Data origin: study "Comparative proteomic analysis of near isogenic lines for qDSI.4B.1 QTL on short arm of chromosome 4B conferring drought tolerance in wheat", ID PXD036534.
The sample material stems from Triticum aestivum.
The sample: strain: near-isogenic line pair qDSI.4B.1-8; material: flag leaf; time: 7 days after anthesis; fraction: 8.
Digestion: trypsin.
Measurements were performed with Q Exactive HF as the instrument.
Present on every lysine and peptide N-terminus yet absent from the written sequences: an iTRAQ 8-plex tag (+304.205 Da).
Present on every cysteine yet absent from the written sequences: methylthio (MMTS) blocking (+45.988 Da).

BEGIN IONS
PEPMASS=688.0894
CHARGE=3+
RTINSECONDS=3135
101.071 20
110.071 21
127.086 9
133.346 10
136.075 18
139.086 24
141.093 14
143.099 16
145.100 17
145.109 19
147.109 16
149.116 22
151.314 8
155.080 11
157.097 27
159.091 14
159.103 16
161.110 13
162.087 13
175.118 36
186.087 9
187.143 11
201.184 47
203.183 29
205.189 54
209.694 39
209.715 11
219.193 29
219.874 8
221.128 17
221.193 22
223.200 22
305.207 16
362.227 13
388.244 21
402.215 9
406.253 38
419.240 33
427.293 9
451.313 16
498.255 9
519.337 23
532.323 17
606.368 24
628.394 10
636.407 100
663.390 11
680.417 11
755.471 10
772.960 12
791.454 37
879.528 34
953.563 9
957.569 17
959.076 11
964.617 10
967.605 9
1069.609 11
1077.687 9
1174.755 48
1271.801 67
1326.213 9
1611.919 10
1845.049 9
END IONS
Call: TISGQPPLKIPFR (0.99)
Precursor mass error: -4.7 ppm; Backbone bonds with an ion: 11 of 12
Fragment ions: imm Q = 101.071, y1 = 175.118, whole tag = 305.207, y3-NH3 = 402.215, b1 = 406.253, y3 = 419.240, b2 = 519.337, y4 = 532.323, b3 = 606.368, y8²⁺ = 636.407, b4 = 663.390, b5 = 791.454, y5 = 964.617, y6 = 1077.687, y7 = 1174.755, y8 = 1271.801